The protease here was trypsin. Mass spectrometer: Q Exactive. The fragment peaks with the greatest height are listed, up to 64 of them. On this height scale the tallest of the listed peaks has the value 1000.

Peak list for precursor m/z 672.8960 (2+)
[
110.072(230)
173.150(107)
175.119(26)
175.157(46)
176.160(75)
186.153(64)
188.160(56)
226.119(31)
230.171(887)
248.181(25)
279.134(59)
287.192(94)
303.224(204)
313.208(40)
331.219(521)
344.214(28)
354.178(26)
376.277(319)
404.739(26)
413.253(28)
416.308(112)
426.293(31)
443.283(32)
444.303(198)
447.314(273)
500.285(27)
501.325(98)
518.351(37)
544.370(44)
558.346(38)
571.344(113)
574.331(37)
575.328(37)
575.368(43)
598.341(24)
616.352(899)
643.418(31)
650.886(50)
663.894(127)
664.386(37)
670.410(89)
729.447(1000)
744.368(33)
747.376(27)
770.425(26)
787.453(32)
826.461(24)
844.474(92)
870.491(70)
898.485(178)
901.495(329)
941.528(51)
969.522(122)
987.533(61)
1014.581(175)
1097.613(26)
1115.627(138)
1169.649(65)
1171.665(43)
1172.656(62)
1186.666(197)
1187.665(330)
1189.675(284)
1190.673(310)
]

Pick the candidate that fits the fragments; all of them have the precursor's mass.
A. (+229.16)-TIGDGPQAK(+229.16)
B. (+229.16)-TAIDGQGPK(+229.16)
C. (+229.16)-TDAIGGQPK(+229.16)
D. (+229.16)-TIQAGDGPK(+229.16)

(A)
Matched b and y fragment ions: 14 for A, 4 for B, 4 for C and 6 for D.

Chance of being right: 0.98
Fragment annotation: {"376.277": "y1", "447.314": "y2", "575.368": "y3", "729.447": "y5", "844.474": "y6", "901.495": "y7", "1014.581": "y8", "331.219": "b1", "444.303": "b2", "501.325": "b3", "616.352": "b4", "770.425": "b6", "898.485": "b7", "969.522": "b8", "558.346": "y3-NH3", "826.461": "y6-H2O", "426.293": "b2-H2O", "598.341": "b4-H2O", "303.224": "a1", "416.308": "a2", "870.491": "a7", "941.528": "a8", "663.894": "parent-H2O^2", "664.386": "parent-NH3^2", "226.119": "int. PQ", "354.178": "int. GPQA", "230.171": "intact tag"}